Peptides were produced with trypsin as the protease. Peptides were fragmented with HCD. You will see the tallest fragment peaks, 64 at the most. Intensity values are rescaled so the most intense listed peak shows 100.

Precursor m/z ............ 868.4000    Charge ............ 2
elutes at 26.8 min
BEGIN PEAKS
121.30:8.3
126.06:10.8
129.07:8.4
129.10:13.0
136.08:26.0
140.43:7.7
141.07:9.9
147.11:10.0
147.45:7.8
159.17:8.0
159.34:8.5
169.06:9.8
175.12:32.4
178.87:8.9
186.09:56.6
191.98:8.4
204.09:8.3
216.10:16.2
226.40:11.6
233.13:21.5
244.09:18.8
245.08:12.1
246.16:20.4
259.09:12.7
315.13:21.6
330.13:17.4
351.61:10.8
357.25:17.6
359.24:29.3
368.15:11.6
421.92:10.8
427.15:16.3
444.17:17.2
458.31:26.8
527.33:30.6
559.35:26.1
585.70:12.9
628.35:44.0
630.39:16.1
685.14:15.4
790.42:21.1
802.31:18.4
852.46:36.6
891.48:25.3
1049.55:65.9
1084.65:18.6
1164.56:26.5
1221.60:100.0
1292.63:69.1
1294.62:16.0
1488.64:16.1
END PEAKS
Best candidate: ANEEAGDGTTC(cam)ATVLAR
Confidence: 99%
Could also be: none
Mods: carbamidomethylation on C11
Calculated monoisotopic mass: 1734.7843 Da
Cleavages seen: 14 of 16
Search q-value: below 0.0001
Neutral mass: 1734.785 Da
Order taken from the database: A1-N2, G8-T9
Peak identities:
ion	m/z
y12	1221.60
y13	1292.63
y10	1049.55
b2	186.09
y1	175.12
y3	359.24
y4	458.31
y11	1164.56
y5	559.35
y8	891.48
b3	315.13
y7	790.42
y2	246.16
internal NE	244.09
internal EEA	330.13
b4	444.17
b4-NH3	427.15
internal NE-CO	216.10
y6	630.39
internal EE	259.09
b2-NH3	169.06
internal AG	129.07